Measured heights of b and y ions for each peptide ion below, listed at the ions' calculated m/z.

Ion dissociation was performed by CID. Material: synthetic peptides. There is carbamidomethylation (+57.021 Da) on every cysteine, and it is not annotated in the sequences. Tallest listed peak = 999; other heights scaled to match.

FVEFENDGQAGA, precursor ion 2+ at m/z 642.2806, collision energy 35
> 218.114; 200 [y(3)]
> 247.144; 133 [b(2)]
> 376.187; 333 [b(3)]
> 403.194; 200 [y(5)]
> 518.221; 599 [y(6)]
> 523.255; 333 [b(4)]
> 632.263; 999 [y(7)]
> 652.298; 466 [b(5)]
> 761.306; 266 [y(8)]
> 766.341; 400 [b(6)]
> 881.368; 266 [b(7)]
> 908.374; 400 [y(9)]
> 1066.448; 732 [b(9)]
> 1137.485; 466 [b(10)]

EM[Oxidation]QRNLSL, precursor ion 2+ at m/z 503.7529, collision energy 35
> 219.134; 640 [y(2)]
> 277.085; 47 [b(2)]
> 332.218; 31 [y(3)]
> 394.690; 172 [b(6)^2]
> 438.206; 999 [b(7)^2]
> 446.261; 94 [y(4)]
> 561.245; 31 [b(4)]
> 602.362; 94 [y(5)]
> 675.288; 31 [b(5)]
> 730.421; 125 [y(6)]
> 788.372; 343 [b(6)]
> 875.404; 62 [b(7)]

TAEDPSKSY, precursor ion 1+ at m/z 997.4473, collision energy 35
> 397.208; 90 [y(3)]
> 417.162; 40 [b(4)]
> 484.240; 30 [y(4)]
> 514.214; 40 [b(5)]
> 581.293; 999 [y(5)]
> 601.246; 130 [b(6)]
> 696.320; 180 [y(6)]
> 729.341; 230 [b(7)]
> 816.373; 549 [b(8)]
> 825.362; 60 [y(7)]
> 896.400; 10 [y(8)]

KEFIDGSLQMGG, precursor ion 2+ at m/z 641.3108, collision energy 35
> 258.145; 60 [b(2)]
> 264.101; 280 [y(3)]
> 392.160; 130 [y(4)]
> 405.213; 110 [b(3)]
> 445.735; 40 [b(8)^2]
> 505.244; 180 [y(5)]
> 509.764; 190 [b(9)^2]
> 518.297; 579 [b(4)]
> 575.284; 779 [b(10)^2]
> 592.276; 40 [y(6)]
> 603.795; 559 [b(11)^2]
> 633.324; 350 [b(5)]
> 649.297; 70 [y(7)]
> 690.346; 80 [b(6)]
> 764.324; 420 [y(8)]
> 777.378; 240 [b(7)]
> 877.408; 140 [y(9)]
> 890.462; 360 [b(8)]
> 1018.520; 999 [b(9)]
> 1024.477; 60 [y(10)]
> 1149.561; 90 [b(10)]

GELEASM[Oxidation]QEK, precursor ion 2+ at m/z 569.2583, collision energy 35
> 187.071; 75 [b(2)]
> 276.155; 38 [y(2)]
> 300.155; 170 [b(3)]
> 404.214; 75 [y(3)]
> 419.684; 19 [y(7)^2]
> 429.198; 245 [b(4)]
> 476.226; 999 [y(8)^2]
> 500.235; 226 [b(5)]
> 540.747; 38 [y(9)^2]
> 551.249; 565 [y(4)]
> 587.267; 75 [b(6)]
> 638.281; 584 [y(5)]
> 709.319; 698 [y(6)]
> 734.303; 75 [b(7)]
> 838.361; 528 [y(7)]
> 862.361; 75 [b(8)]
> 951.445; 151 [y(8)]
> 991.404; 226 [b(9)]

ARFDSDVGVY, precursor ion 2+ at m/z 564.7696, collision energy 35
> 182.081; 210 [y(1)]
> 281.150; 60 [y(2)]
> 338.171; 80 [y(3)]
> 424.698; 80 [b(8)^2]
> 437.239; 30 [y(4)]
> 474.233; 999 [b(9)^2]
> 490.241; 70 [b(4)]
> 552.266; 10 [y(5)]
> 577.273; 10 [b(5)]
> 692.300; 50 [b(6)]
> 791.368; 300 [b(7)]
> 848.390; 320 [b(8)]
> 947.458; 619 [b(9)]

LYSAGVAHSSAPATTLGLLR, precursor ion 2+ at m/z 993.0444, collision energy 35
> 364.187; 10 [b(3)]
> 401.287; 10 [y(3)]
> 458.309; 40 [y(4)]
> 571.393; 40 [y(5)]
> 591.314; 40 [b(6)]
> 662.351; 130 [b(7)]
> 672.440; 70 [y(6)]
> 697.891; 60 [y(14)^2]
> 747.425; 40 [y(15)^2]
> 773.488; 70 [y(7)]
> 775.936; 150 [y(16)^2]
> 792.904; 10 [b(17)^2]
> 799.410; 310 [b(8)]
> 811.455; 160 [y(17)^2]
> 844.525; 40 [y(8)]
> 854.971; 390 [y(18)^2]
> 886.442; 240 [b(9)]
> 936.502; 70 [y(19)^2]
> 941.578; 999 [y(9)]
> 973.474; 120 [b(10)]
> 1012.615; 310 [y(10)]
> 1044.511; 380 [b(11)]
> 1099.647; 539 [y(11)]
> 1186.679; 999 [y(12)]
> 1212.601; 40 [b(13)]
> 1313.648; 30 [b(14)]
> 1323.738; 859 [y(13)]
> 1394.775; 729 [y(14)]
> 1414.696; 10 [b(15)]
> 1493.844; 30 [y(15)]
> 1527.780; 60 [b(16)]
> 1550.865; 60 [y(16)]
> 1697.886; 30 [b(18)]
> 1708.934; 20 [y(18)]
> 1810.970; 70 [b(19)]

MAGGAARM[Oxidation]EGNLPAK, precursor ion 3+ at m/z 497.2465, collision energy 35
> 203.085; 60 [b(2)]
> 516.269; 10 [y(9)^2]
> 551.787; 50 [y(10)^2]
> 587.306; 20 [y(11)^2]
> 615.817; 40 [y(12)^2]
> 644.327; 999 [y(13)^2]
> 679.846; 450 [y(14)^2]

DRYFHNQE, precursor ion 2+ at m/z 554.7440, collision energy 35
> 272.135; 80 [b(2)]
> 276.119; 50 [y(2)]
> 337.648; 40 [y(5)^2]
> 360.167; 100 [b(5)^2]
> 390.162; 180 [y(3)]
> 417.188; 330 [b(6)^2]
> 435.199; 70 [b(3)]
> 481.217; 999 [b(7)^2]
> 497.230; 689 [y(7)^2]
> 527.221; 450 [y(4)]
> 582.267; 290 [b(4)]
> 674.289; 50 [y(5)]
> 719.326; 789 [b(5)]
> 833.369; 370 [b(6)]
> 837.353; 60 [y(6)]

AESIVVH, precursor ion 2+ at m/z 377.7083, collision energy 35
> 201.087; 510 [b(2)]
> 255.145; 21 [y(2)]
> 288.119; 64 [b(3)]
> 342.190; 21 [y(6)^2]
> 354.214; 85 [y(3)]
> 401.203; 42 [b(4)]
> 467.298; 85 [y(4)]
> 554.330; 999 [y(5)]